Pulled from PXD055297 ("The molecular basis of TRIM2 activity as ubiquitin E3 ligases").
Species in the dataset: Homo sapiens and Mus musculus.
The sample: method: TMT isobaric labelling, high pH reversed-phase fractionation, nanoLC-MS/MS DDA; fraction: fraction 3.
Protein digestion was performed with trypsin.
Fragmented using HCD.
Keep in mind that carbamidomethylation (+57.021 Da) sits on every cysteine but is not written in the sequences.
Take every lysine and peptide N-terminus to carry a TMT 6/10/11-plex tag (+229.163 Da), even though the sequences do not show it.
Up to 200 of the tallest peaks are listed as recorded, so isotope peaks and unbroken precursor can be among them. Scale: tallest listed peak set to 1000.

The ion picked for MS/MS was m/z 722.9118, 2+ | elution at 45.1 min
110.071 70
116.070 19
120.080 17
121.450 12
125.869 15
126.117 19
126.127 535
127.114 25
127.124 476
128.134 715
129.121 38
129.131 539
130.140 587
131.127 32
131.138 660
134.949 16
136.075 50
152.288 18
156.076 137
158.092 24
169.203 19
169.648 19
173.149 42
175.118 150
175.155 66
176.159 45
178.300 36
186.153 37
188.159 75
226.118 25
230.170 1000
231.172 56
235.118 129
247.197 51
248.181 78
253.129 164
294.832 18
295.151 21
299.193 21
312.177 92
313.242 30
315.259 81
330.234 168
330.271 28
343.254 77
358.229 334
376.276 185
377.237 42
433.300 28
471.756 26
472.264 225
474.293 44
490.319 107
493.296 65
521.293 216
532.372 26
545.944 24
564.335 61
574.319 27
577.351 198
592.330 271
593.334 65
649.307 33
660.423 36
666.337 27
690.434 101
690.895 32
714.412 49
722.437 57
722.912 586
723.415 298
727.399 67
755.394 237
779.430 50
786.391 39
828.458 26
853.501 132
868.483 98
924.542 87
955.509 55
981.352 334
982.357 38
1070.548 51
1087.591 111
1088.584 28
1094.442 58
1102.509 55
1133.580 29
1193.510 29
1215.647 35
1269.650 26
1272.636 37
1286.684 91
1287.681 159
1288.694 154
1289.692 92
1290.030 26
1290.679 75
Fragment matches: 376.28 y1, 490.32 y2, 577.35 y3, 690.43 y4, 853.50 y5, 924.54 y6, 1087.59 y7, 358.23 b1, 521.29 b2, 592.33 b3, 755.39 b4, 868.48 b5, 955.51 b6, 574.32 b3-H2O, 330.23 a1, 493.30 a2, 564.34 a3, 727.40 a4, 722.91 prec^2, 136.08 imm(Y), 230.17 whole tag, 126.12 reporter, 126.13 reporter, 127.12 reporter, 128.13 reporter, 129.13 reporter, 130.14 reporter, 131.14 reporter, 231.17 whole tag iso1, 593.33 b3 iso1, 723.42 prec^2 iso1
Peptide candidates:
  QYAYLSNK, probability 0.99
Mods: only the fixed ones; Bonds covered: 7 of 7; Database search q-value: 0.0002; From protein: Transcriptional regulator Kaiso (Zbtb33, Q8BN78); Location: 594-601